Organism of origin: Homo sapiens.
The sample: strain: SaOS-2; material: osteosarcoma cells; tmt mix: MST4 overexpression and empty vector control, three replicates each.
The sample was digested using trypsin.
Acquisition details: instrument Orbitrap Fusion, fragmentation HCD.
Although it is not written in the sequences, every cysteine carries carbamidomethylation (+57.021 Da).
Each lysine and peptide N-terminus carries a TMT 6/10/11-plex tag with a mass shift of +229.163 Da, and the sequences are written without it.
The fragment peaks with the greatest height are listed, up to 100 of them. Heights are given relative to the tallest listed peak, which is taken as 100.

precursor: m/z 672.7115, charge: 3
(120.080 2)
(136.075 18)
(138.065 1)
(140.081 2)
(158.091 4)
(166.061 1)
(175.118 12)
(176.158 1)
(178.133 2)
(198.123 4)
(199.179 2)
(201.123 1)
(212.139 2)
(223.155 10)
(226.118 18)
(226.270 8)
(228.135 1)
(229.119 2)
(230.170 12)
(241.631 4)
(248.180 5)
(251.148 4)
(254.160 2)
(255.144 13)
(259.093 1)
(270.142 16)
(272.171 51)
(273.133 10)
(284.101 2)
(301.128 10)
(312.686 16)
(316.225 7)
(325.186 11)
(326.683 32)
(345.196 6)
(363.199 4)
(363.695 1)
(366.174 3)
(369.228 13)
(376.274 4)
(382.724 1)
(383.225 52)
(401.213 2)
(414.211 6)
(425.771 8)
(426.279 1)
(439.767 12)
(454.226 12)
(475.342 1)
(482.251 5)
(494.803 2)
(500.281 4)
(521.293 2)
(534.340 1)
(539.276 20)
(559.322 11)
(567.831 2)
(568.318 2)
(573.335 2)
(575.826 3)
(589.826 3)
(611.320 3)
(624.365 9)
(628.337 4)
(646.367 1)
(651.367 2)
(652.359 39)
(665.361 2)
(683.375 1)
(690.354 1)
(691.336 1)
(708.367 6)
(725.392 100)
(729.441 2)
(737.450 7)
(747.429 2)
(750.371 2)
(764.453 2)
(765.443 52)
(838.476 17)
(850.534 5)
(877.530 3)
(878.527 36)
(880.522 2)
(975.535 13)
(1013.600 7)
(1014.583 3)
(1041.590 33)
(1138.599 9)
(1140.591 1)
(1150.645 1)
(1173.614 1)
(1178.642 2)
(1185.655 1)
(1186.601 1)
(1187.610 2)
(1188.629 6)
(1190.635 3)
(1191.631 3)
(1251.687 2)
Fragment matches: immonium Y at 136.075, y1-NH3+ at 158.091, y1+ at 175.118, int PQ-CO at 198.123, int VE-CO at 201.123, int HI-CO at 223.155, int PQ at 226.118, int QV at 228.135, int VE at 229.119, tag ion at 230.170, b2++ at 241.631, int HI at 251.148, y2-H2O+ at 254.160, y2-NH3+ at 255.144, b3++ at 270.142, y2+ at 272.171, int YH-CO at 273.133, int YH at 301.128, int PQV at 325.186, b4++ at 326.683, b1+ at 345.196, y6++ at 363.199, b5++ at 383.225, y3+ at 401.213, int IYH at 414.211, b6++ at 439.767, int PQVE at 454.226, b2+ at 482.251, y4+ at 500.281, b3+ at 539.276, b8++ at 589.826, a4+ at 624.365, y5+ at 628.337, b9++ at 646.367, b4+ at 652.359, y6-NH3+ at 708.367, y6+ at 725.392, a5+ at 737.450, b5-H2O+ at 747.429, b5+ at 765.443, y7+ at 838.476, a6+ at 850.534, b6+ at 878.527, y8+ at 975.535, a7+ at 1013.600, b7+ at 1041.590, y9+ at 1138.599, b8+ at 1178.642, y10+ at 1251.687
Top candidate: DHGLLIYHIPQVEPR
P(correct): 99%
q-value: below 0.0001 | Protein: Small ribosomal subunit protein mS40 (MRPS18B, Q9Y676) | Residues: 159-173 | Organism: Homo sapiens | Precursor neutral mass: 2015.113 Da | Order taken from the database: none